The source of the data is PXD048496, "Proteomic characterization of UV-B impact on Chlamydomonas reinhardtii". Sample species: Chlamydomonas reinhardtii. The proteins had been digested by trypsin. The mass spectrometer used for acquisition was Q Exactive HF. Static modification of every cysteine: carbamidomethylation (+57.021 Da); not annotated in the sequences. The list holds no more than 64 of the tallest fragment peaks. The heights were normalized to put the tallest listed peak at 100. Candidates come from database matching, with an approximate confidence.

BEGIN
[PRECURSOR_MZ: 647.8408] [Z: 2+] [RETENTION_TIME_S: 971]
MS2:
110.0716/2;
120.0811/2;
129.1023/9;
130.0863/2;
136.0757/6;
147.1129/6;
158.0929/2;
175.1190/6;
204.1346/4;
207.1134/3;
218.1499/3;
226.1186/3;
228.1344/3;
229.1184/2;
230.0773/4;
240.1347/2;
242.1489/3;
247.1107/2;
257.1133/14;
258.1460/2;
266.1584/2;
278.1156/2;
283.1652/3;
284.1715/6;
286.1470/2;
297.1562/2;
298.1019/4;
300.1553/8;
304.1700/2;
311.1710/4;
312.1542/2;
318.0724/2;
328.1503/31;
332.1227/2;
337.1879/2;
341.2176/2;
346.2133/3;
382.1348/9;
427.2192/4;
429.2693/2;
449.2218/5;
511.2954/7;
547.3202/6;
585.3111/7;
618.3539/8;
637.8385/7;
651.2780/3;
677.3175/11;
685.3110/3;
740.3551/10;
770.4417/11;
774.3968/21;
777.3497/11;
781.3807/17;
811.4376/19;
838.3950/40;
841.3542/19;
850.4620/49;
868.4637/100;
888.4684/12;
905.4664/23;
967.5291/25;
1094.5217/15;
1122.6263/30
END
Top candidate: [Acetyl]-VDAVGSQQALHK
Probability: 99%
Mods: acetylation on the N-terminus
Monoisotopic mass: 1293.6677 Da
Precursor error: -0.5 ppm
Explained intensity: 36%
Bonds covered: 6 of 11
Protein match: Uncharacterized protein (CHLRE_06g263800v5, A0A2K3DMX2)
Protein positions: 2-13
Organism: Chlamydomonas reinhardtii
Identified fragments: 147.1129: y1, 284.1715: y2, 811.4376: y7, 868.4637: y8, 967.5291: y9, 257.1133: b2, 328.1503: b3, 427.2192: b4, 129.1023: y1-H2O, 130.0863: y1-NH3, 229.1184: a2, 300.1553: a3, 228.1344: AVG internal, 110.0716: H immonium